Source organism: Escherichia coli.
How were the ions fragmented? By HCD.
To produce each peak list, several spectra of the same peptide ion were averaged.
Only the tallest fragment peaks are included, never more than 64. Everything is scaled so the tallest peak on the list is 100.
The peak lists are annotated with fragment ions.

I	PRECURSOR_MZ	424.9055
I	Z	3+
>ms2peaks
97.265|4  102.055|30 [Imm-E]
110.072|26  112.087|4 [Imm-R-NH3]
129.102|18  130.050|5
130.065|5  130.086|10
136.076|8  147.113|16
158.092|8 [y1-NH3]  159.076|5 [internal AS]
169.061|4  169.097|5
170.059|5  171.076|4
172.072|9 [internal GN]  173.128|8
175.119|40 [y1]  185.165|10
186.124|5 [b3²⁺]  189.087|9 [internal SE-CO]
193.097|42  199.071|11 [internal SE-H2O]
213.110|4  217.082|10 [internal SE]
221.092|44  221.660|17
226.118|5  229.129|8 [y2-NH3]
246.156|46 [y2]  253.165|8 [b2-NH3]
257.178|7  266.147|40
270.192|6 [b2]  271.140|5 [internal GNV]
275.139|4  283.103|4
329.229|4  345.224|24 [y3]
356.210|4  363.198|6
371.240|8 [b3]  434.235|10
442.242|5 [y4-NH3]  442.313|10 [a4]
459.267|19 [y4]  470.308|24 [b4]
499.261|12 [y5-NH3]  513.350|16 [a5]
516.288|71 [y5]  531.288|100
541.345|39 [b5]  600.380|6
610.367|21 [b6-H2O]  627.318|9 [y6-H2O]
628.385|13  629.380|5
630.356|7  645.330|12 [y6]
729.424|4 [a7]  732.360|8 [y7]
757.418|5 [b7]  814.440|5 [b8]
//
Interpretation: LRTVASEGNVAR
Chance of being right: 0.99
PTMs: none | Chemical formula: C52H93N19O18 | Monoisotopic mass: 1271.6946 Da | Backbone bonds with an ion: 10 of 11 | Source protein: Large ribosomal subunit protein bL31B (ykgM, P0A7N1) | Residues: 61-72 | Stretches of unproven order: L1-R2